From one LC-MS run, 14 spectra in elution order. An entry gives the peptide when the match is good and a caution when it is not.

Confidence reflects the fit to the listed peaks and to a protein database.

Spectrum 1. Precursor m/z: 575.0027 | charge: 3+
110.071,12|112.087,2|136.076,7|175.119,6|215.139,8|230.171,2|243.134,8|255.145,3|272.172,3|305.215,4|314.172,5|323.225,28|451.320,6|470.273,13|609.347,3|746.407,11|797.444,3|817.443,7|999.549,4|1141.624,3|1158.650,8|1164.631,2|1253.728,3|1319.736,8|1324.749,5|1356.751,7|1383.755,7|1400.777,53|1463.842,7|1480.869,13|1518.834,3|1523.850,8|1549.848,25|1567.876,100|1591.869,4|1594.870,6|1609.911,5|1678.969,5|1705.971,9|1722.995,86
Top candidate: [TMTpro]-LEAASLAHRPTPR
Probability: 0.90
Runners-up: none close
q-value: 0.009
Stretches of unproven order: L1-R9, P10-T11
Interpreted peaks: 1723.00 -> precursor, 470.27 -> y4, 110.07 -> imm. H, 746.41 -> y6-NH3, 1158.65 -> y11-H2O, 817.44 -> y7-NH3, 175.12 -> y1, 305.22 -> cleaved tag, 609.35 -> y5-NH3, 272.17 -> y2, 255.15 -> y2-NH3, 1253.73 -> b9, 112.09 -> imm. R-NH3

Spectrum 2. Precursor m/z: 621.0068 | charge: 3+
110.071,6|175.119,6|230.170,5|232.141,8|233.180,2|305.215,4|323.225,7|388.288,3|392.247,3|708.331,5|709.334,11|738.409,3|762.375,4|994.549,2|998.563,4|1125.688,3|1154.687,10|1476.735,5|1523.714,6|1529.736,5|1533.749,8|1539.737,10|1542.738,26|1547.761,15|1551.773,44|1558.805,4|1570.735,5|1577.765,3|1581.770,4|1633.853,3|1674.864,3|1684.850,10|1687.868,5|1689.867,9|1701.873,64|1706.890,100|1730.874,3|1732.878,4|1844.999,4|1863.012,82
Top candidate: [TMTpro]-SQSNK[TMTpro]PSYEGR
Probability: 0.90
Runners-up: none close
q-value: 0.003
From protein: Secretogranin-1 (Chgb, O35314)
Stretches of unproven order: Q2-K5, P6-E9
Interpreted peaks: 232.14 -> y2, 175.12 -> y1, 708.33 -> y6, 305.22 -> cleaved tag, 392.25 -> b1

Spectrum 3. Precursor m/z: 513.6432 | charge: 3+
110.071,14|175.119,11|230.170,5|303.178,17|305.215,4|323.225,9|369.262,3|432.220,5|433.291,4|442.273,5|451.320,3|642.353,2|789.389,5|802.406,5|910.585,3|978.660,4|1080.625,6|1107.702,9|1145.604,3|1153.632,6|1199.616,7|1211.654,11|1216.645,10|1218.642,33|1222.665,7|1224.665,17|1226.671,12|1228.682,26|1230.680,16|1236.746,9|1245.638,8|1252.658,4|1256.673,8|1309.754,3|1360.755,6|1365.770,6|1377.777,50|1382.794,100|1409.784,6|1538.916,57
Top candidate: [TMTpro]-K[TMTpro]QLEEQR
Probability: 0.90
Runners-up: none close
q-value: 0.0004
Stretches of unproven order: none
Interpreted peaks: 1538.92 -> precursor, 303.18 -> y2, 175.12 -> y1, 1107.70 -> b4, 1236.75 -> b5, 432.22 -> y3, 802.41 -> y6, 978.66 -> b3, 433.29 -> b2^2+, 305.22 -> cleaved tag, 369.26 -> b1^2+

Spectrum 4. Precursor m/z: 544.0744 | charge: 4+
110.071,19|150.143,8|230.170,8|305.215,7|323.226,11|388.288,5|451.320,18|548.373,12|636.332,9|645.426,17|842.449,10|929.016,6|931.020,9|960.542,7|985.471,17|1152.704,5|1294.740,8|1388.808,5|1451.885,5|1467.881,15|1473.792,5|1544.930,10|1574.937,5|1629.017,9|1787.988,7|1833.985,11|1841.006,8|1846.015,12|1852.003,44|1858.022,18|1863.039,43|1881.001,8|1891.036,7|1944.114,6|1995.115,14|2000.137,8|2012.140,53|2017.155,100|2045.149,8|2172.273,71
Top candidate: [TMTpro]-RQELESENK[TMTpro]K[TMTpro]
Probability: 0.60
Runners-up: none close
Interpreted peaks: 451.32 -> y1, 960.54 -> b5, 305.22 -> cleaved tag

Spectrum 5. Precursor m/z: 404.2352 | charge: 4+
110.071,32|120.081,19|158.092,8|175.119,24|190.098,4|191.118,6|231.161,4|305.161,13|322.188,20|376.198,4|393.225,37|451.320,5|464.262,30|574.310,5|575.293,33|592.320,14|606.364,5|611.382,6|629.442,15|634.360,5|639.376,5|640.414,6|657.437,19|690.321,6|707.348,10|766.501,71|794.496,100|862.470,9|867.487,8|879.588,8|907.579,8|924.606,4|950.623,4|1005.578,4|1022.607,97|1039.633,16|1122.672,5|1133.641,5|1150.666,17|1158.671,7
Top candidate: [TMTpro]-RPVHLDQAAFR
Probability: 0.99
Runners-up: none close
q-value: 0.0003
Stretches of unproven order: P2-V3
Interpreted peaks: 794.50 -> b4, 1022.61 -> b6, 766.50 -> a4, 393.23 -> y3, 575.29 -> y5-NH3, 110.07 -> imm. H, 464.26 -> y4, 175.12 -> y1, 322.19 -> y2, 657.44 -> b3, 120.08 -> imm. F, 1150.67 -> b7, 629.44 -> a3, 592.32 -> y5, 305.16 -> y2-NH3, 707.35 -> y6, 158.09 -> y1-NH3, 907.58 -> b5, 879.59 -> a5, 690.32 -> y6-NH3, 640.41 -> b3-NH3, 1133.64 -> b7-NH3, 1122.67 -> a7, 376.20 -> y3-NH3, 231.16 -> b1^2+, 1005.58 -> b6-NH3

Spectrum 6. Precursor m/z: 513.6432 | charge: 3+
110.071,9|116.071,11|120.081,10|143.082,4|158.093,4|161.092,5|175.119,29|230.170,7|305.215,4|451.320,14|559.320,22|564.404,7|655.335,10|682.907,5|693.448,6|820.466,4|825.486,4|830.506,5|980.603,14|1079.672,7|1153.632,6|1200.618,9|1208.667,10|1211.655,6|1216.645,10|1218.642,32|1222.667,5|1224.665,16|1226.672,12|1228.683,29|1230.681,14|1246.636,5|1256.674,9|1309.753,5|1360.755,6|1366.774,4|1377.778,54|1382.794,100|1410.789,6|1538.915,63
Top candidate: [TMTpro]-QK[TMTpro]DVLGDR
Probability: 0.90
Runners-up: none close
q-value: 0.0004
From protein: Unconventional myosin-Va (Myo5a, Q9QYF3)
Stretches of unproven order: Q1-D3, L5-D7
Interpreted peaks: 1538.92 -> precursor, 175.12 -> y1, 559.32 -> y5, 980.60 -> b3, 1079.67 -> b4, 682.91 -> b7^2+, 305.22 -> cleaved tag, 158.09 -> y1-NH3

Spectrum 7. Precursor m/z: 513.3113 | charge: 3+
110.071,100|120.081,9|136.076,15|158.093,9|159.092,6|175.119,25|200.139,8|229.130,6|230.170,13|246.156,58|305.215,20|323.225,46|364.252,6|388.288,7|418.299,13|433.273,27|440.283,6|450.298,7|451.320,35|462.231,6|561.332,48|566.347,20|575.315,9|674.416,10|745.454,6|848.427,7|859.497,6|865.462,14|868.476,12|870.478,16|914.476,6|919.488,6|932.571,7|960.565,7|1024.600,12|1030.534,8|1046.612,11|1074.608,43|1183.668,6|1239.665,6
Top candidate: [TMTpro]-QQIANLDK[TMTpro]
Probability: 0.99
Runners-up: none close
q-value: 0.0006
From protein: Ubiquitin carboxyl-terminal hydrolase 39 (Usp39, A6IAA2)
Stretches of unproven order: none
Interpreted peaks: 561.33 -> b2, 451.32 -> y1, 433.27 -> b1, 305.22 -> cleaved tag, 566.35 -> y2, 674.42 -> b3, 960.57 -> y6-NH3, 745.45 -> b4, 859.50 -> b5

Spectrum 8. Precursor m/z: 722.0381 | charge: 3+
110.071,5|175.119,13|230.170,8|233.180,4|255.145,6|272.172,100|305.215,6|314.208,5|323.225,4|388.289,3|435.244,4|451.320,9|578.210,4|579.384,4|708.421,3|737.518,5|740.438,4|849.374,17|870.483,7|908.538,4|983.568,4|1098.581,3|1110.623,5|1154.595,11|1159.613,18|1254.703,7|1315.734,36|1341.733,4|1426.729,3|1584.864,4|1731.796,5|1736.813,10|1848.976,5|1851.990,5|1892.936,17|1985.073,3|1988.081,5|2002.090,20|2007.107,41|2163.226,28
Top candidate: [TMTpro]-K[TMTpro]VGC[Carbamidomethyl]FDPYSDDPR
Probability: 0.90
Runners-up: none close
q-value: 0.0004
From protein: Lethal(2) giant larvae protein homolog 1 (Llgl1, Q8K4K5)
Stretches of unproven order: V2-D6, P7-D11
Interpreted peaks: 272.17 -> y2, 1315.73 -> b6, 849.37 -> y7, 1892.94 -> b11, 175.12 -> y1, 305.22 -> cleaved tag, 255.15 -> y2-NH3, 737.52 -> b1, 578.21 -> internal-PYSDD

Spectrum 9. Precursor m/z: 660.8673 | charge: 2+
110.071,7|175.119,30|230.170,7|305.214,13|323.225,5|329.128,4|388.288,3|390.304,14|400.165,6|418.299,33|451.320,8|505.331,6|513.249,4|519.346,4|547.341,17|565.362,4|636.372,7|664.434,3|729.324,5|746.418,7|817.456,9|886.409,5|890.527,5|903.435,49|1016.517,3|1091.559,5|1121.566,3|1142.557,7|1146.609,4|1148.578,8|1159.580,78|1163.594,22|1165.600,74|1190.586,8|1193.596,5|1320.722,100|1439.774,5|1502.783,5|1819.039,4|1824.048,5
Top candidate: [TMTpro]-LPC[Carbamidomethyl]AALTDR
Probability: 0.99
Runners-up: none close
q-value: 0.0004
From protein: Tumor necrosis factor receptor superfamily member 21 (Tnfrsf21, D3ZF92)
Stretches of unproven order: P2-A4, L6-D8
Interpreted peaks: 1320.72 -> precursor, 903.44 -> y8, 418.30 -> b1, 175.12 -> y1, 390.30 -> a1, 305.21 -> cleaved tag, 817.46 -> b5, 746.42 -> b4, 400.17 -> internal-PC[Carbamidomethyl]AA, 886.41 -> y8-NH3, 329.13 -> internal-PC[Carbamidomethyl]A, 513.25 -> internal-PC[Carbamidomethyl]AAL, 1146.61 -> b8

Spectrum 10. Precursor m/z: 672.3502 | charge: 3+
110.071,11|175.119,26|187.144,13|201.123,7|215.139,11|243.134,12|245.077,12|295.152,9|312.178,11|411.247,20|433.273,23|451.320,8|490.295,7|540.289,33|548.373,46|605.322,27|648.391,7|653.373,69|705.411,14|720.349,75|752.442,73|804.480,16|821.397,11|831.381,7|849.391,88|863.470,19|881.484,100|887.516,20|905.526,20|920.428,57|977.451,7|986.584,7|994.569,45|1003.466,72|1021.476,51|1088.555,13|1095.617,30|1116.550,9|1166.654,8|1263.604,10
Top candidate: [TMTpro]-QGDDEATLEVIEVHR
Probability: 0.99
Runners-up: none close
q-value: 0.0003
From protein: 5-hydroxytryptamine receptor 1A (Htr1a, P19327)
Stretches of unproven order: none
Interpreted peaks: 881.48 -> y7, 849.39 -> b5, 720.35 -> b4, 752.44 -> y6, 1003.47 -> b7-H2O, 653.37 -> y5, 920.43 -> b6, 1021.48 -> b7, 994.57 -> y8, 540.29 -> y4, 1095.62 -> y9, 605.32 -> b3, 175.12 -> y1, 433.27 -> b1, 411.25 -> y3, 863.47 -> y7-H2O, 187.14 -> internal-TL-CO, 245.08 -> internal-DE, 243.13 -> internal-LE, 110.07 -> imm. H, 312.18 -> y2, 821.40 -> a5, 215.14 -> internal-TL, 1263.60 -> b9, 295.15 -> y2-NH3, 1116.55 -> b8-H2O, 1166.65 -> y10, 831.38 -> b5-H2O, 490.30 -> b2

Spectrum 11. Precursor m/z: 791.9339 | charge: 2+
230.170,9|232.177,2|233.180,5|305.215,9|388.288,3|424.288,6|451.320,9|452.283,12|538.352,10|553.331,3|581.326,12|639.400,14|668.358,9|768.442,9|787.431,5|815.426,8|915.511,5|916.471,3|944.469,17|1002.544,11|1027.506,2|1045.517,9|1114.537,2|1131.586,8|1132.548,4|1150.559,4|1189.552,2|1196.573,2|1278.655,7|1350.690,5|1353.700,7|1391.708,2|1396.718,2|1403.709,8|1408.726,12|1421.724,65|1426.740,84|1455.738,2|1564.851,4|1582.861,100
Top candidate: [TMTpro]-FESFETSK[TMTpro]
Probability: 0.99
Runners-up: none close
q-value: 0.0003
From protein: 1-phosphatidylinositol 4,5-bisphosphate phosphodiesterase beta-1 (Plcb1, P10687)
Stretches of unproven order: none
Interpreted peaks: 1582.86 -> precursor, 944.47 -> b5, 639.40 -> y3, 581.33 -> b2, 452.28 -> b1, 1002.54 -> y6, 538.35 -> y2, 668.36 -> b3, 305.22 -> cleaved tag, 1045.52 -> b6, 768.44 -> y4, 451.32 -> y1, 1131.59 -> y7, 815.43 -> b4, 424.29 -> a1, 915.51 -> y5, 787.43 -> a4, 1132.55 -> b7, 916.47 -> a5, 553.33 -> a2, 1114.54 -> b7-H2O, 1027.51 -> b6-H2O

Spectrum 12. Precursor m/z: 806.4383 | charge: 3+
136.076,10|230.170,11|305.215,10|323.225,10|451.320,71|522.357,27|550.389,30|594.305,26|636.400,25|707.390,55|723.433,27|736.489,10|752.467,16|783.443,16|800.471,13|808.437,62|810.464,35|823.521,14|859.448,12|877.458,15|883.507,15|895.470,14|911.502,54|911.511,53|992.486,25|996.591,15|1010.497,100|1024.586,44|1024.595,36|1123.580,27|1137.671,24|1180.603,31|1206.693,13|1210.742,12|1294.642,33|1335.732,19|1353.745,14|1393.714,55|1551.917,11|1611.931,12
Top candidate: [TMTpro]-SSDLTSDLGNVLTSSNAK[TMTpro]
Probability: 0.99
Runners-up: none close
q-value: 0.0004
Stretches of unproven order: S1-D3
Interpreted peaks: 1010.50 -> b7, 451.32 -> y1, 808.44 -> b5, 1393.71 -> b11, 707.39 -> b4, 911.51 -> y6, 1024.60 -> y7, 810.46 -> y5, 1294.64 -> b10, 1180.60 -> b9, 522.36 -> y2, 723.43 -> y4, 1123.58 -> b8, 594.31 -> b3, 636.40 -> y3, 992.49 -> b7-H2O, 877.46 -> b6-H2O, 895.47 -> b6, 305.22 -> cleaved tag

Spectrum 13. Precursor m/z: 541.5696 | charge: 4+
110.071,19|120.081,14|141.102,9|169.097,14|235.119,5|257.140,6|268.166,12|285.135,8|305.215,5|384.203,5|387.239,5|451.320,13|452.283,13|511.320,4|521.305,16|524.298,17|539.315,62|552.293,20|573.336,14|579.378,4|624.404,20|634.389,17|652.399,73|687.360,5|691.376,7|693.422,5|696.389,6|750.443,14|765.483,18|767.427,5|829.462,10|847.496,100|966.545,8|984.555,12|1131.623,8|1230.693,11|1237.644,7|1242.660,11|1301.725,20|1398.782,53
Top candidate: [TMTpro]-FSILPAVFHPGNQK[TMTpro]
Probability: 0.99
Runners-up: none close
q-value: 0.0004
Stretches of unproven order: none
Interpreted peaks: 847.50 -> y5, 652.40 -> b3, 539.32 -> b2, 1398.78 -> y10, 624.40 -> a3, 1301.73 -> y9, 552.29 -> internal-PAVFH, 110.07 -> imm. H, 765.48 -> b4, 634.39 -> b3-H2O, 521.31 -> b2-H2O, 169.10 -> internal-PA, 120.08 -> imm. F, 750.44 -> y4, 452.28 -> b1, 451.32 -> y1, 268.17 -> internal-PAV, 984.56 -> y6, 1230.69 -> y8, 141.10 -> internal-PA-CO, 1131.62 -> y7, 285.14 -> internal-FH, 691.38 -> y10-NH3^2+, 257.14 -> internal-FH-CO, 384.20 -> internal-VFH, 305.22 -> cleaved tag, 693.42 -> y3, 235.12 -> internal-HP, 511.32 -> a2, 579.38 -> y2

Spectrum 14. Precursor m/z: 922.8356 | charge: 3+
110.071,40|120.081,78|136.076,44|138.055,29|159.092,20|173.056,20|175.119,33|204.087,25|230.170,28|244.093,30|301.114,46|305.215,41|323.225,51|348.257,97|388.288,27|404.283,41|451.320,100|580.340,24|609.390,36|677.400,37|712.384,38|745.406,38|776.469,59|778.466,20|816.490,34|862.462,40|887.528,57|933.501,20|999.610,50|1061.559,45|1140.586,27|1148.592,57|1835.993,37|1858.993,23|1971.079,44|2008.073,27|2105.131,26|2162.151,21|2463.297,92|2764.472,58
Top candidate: [TMTpro]-VIQNGAIFQETLSGAESTSLVAAR
Probability: 0.90
Runners-up: none close
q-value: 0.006
Stretches of unproven order: I2-G5, I7-L12, G14-A15, E16-A23
Interpreted peaks: 120.08 -> imm. F, 1148.59 -> y12, 887.53 -> b6, 1061.56 -> y11, 404.28 -> b1, 305.22 -> cleaved tag, 816.49 -> b5, 175.12 -> y1, 933.50 -> y9

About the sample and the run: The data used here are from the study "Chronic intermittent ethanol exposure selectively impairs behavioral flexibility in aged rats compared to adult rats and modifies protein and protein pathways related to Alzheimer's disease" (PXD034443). Sample origin: Rattus norvegicus. Experimental condition: material: hippocampus; time: young adult (8 weeks old at start); tmt mix: ethanol gavage and water gavage rats; fraction: 4. Proteolysis: trypsin. Instrument: Q Exactive HF.